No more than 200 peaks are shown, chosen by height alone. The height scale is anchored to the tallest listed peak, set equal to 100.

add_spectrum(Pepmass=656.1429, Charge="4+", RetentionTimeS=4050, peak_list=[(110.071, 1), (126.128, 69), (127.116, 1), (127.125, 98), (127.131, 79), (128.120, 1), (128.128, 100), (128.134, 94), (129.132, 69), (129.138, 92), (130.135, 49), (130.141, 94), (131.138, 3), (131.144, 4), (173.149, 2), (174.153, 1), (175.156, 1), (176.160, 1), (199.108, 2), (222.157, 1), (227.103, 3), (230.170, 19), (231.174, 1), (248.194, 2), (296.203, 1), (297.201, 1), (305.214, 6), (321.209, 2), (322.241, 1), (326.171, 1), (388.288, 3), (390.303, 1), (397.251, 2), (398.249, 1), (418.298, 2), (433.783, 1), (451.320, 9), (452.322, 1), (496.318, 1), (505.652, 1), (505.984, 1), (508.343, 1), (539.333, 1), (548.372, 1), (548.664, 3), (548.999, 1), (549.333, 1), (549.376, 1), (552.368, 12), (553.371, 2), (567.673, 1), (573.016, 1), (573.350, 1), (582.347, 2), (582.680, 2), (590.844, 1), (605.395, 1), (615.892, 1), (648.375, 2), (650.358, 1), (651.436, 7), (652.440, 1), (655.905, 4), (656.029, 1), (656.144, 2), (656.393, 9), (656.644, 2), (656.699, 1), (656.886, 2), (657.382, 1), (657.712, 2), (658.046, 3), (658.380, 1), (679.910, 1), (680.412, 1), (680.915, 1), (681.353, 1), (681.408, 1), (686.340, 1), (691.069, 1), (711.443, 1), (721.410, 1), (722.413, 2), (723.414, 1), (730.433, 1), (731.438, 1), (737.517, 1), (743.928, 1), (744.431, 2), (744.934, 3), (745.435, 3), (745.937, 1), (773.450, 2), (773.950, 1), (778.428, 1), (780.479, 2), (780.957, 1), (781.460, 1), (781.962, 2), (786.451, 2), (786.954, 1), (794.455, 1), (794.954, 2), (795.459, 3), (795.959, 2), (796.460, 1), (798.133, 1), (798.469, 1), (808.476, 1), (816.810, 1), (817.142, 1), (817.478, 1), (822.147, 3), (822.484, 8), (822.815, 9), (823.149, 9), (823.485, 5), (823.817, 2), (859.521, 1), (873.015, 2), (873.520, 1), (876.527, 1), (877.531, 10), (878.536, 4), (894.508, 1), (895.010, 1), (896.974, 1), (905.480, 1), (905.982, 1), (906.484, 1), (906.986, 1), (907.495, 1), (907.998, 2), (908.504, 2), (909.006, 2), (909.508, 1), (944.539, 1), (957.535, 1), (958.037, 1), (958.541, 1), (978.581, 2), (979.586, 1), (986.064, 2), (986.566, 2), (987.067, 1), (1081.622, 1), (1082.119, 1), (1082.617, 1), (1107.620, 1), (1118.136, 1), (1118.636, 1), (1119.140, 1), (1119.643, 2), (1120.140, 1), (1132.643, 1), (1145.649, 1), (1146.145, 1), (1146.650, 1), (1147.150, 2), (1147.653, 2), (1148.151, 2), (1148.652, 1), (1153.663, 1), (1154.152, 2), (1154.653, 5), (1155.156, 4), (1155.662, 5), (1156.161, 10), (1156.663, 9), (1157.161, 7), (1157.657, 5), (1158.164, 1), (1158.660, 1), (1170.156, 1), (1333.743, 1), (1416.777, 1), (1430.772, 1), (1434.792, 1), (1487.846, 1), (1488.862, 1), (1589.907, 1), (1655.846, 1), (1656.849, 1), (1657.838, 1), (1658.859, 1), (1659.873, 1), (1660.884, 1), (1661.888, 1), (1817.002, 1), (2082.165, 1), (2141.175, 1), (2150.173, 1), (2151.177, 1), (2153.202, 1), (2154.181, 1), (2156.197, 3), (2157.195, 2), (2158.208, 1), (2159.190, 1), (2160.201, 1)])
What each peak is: 451.320: y_1, 552.368: y_2, 651.436: y_3, 780.479: y_4, 877.531: y_5, 978.581: y_6, 1107.620: y_7, 737.517: b_1, 433.783: b_2++, 505.652: b_5+++, 548.664: b_6+++, 873.015: b_7++, 582.347: b_7+++, 986.064: b_9++, 859.521: y_5-H2O, 656.144: precursor++++, 326.171: int(PEV), 778.428: int(ESK(tmtpro)E), 305.214: whole tag, 126.128: tag reporter, 127.125: tag reporter, 127.131: tag reporter, 128.128: tag reporter, 128.134: tag reporter, 129.132: tag reporter, 129.138: tag reporter, 130.135: tag reporter, 130.141: tag reporter, 131.138: tag reporter, 131.144: tag reporter, 452.322: y_1 M+1, 505.984: b_5+++ M+1, 548.999: b_6+++ M+1, 549.333: b_6+++ M+2, 553.371: y_2 M+1, 582.680: b_7+++ M+1, 652.440: y_3 M+1, 873.520: b_7++ M+1, 878.536: y_5 M+1, 979.586: y_6 M+1, 986.566: b_9++ M+1, 987.067: b_9++ M+2
Sequences that fit:
- (tmtpro)-K(tmtpro)ESK(tmtpro)EETPEVTK(tmtpro) (0.99)
Mods: a TMTpro tag on the N-terminus, a TMTpro tag on K1, a TMTpro tag on K4 and a TMTpro tag on K12; Elemental formula: C91[13C]28H201N19[15N]8O36; Calculated mass: 2620.5430 Da; Cleavages seen: 9 of 11; Protein: Microtubule-associated protein 1B (MAP1B, P46821); Residues: 559-570; Species: Homo sapiens; Precursor neutral mass: 2620.542 Da

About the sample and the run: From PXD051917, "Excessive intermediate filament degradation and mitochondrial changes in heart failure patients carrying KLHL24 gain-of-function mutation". The sample derives from Homo sapiens. Protease: trypsin. The instrument in this experiment was Orbitrap Exploris 480; ions were fragmented by HCD.